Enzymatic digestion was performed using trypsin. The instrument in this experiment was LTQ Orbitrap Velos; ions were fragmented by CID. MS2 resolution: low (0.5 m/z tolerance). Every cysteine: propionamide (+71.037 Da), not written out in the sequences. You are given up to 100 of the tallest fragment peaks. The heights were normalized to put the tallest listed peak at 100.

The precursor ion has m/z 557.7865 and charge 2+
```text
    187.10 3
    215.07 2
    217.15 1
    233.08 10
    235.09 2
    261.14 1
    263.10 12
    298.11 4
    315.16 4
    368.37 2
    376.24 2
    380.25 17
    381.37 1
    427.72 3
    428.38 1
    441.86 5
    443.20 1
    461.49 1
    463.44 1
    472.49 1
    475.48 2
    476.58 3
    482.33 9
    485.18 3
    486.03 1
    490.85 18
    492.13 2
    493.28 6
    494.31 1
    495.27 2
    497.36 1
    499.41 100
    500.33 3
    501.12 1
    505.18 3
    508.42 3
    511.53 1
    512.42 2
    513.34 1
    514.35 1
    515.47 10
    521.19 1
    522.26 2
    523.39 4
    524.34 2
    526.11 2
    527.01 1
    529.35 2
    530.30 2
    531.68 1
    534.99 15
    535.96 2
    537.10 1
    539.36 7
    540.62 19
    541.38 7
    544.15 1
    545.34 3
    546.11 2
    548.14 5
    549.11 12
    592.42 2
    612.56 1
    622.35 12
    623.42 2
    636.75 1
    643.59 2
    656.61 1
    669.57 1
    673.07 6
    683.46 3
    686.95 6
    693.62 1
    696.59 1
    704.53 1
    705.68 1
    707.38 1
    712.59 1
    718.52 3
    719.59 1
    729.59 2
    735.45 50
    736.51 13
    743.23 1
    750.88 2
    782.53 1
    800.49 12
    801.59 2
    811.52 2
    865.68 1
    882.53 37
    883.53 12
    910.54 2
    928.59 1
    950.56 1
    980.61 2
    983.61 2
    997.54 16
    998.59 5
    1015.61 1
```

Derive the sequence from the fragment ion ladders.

From precursor m/z 557.7865 and charge 2+, the neutral mass comes to 1113.558 Da.

The y ions, taken from the C-terminus, build up from water plus a proton (19.018):
y2 233.08: +214.06 = a gap that fits D + V, or L/I + T (order open)
y3 380.25: +147.17 = F
y4 493.28: +113.03 = L/I
y6 729.59: +236.31 = a gap that fits H + V (order open)
y7 800.49: +70.90 = A
Subtract the last y ion from the whole peptide (MH+): 314.08 = a gap that fits K/Q + W (order open)

b ladder as read from the N-terminus, with a proton (1.007) as the base:
b2 315.16: +314.15 = a gap that fits K/Q + W (order open)
b4 523.39: +208.23 = a gap that fits A + H (order open)
b5 622.35: +98.96 = V
b6 735.45: +113.10 = L/I
b7 882.53: +147.08 = F
b8 997.54: +115.01 = D
From the last b ion to the whole peptide (MH+, less water): 99.02 = V

Between the cleavages of b 523.39 and y 729.59, by the precursor mass: 137.41 = H

Combined: (314.15 Da)AHVLFDV. These steps give only the mass of each gap. Leu and Ile weigh the same, so both are written L.

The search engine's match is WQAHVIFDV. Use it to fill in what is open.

WQ weighs 314.138, for the gap of 314.15.
Whole peptide: calculated 1113.561 Da, measured 1113.558.

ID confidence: 99%
Matched peaks: 233.08 y2, 380.25 y3, 493.28 y4, 729.59 y6, 800.49 y7, 315.16 b2, 523.39 b4, 622.35 b5, 735.45 b6, 882.53 b7, 997.54 b8, 499.41 b8^2+, 910.54 y8-18, 298.11 b2-17, 505.18 b4-18, 718.52 b6-17, 549.11 precursor-18^2+, 381.37 y3 iso1, 494.31 y4 iso1, 524.34 b4 iso1, 623.42 b5 iso1, 719.59 b6-17 iso1, 736.51 b6 iso1, 801.59 y7 iso1, 883.53 b7 iso1, 998.59 b8 iso1